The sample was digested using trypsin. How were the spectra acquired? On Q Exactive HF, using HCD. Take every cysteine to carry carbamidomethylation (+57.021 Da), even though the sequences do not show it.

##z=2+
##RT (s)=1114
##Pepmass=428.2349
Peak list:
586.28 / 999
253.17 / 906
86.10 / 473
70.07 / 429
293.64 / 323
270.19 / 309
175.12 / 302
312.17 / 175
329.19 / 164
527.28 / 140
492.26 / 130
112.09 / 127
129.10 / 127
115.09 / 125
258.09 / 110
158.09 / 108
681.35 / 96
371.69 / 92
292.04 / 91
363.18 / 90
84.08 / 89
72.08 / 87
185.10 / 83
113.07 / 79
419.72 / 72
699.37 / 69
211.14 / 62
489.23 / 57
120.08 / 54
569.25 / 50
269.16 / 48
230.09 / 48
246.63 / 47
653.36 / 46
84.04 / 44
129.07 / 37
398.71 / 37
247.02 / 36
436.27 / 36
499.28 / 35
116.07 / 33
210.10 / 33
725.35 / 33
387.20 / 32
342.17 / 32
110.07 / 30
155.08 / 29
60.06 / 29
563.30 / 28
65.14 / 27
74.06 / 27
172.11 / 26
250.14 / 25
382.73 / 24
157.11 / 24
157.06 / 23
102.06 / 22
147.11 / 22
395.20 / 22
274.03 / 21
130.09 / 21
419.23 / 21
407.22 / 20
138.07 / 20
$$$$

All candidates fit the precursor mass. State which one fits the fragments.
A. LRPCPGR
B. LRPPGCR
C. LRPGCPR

It's A: LRPCPGR. Matches among the b and y ions: 9 for A, 7 for B and 7 for C.

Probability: 0.98
Identified fragments:
70.07,Imm-P
86.10,Imm-L/I
112.09,Imm-R-17
155.08,int. PG
157.11,y1-18
158.09,y1-17
175.12,y1
230.09,int. PC-28
253.17,b2-17
258.09,int. PC
270.19,b2
293.64,y5^2+
312.17,y3-17
329.19,y3
363.18,y6-17^2+
371.69,y6^2+
419.23,precursor-18^2+
419.72,precursor-17^2+
489.23,y4
499.28,a4
527.28,b4
569.25,y5-17
586.28,y5
653.36,a6
681.35,b6
725.35,y6-17